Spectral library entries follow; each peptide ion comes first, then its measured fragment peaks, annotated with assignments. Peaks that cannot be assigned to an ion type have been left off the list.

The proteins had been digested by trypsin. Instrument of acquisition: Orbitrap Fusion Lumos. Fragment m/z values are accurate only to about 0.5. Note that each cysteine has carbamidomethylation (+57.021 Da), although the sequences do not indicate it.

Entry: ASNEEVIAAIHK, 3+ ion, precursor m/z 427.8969
110.12	38	immonium H
129.20	42	y1-H2O
131.17	32	a2
147.16	34	y1
159.14	23	b2
199.20	21	y3²⁺
251.22	17	y7³⁺
266.22	35	y2-H2O
270.22	16	y5²⁺
284.22	80	y2
397.30	27	y3
468.32	42	y4
531.23	21	b5
539.39	100	y5
540.40	18	y5 iso1
652.45	53	y6
751.53	24	y7
P(correct): 99%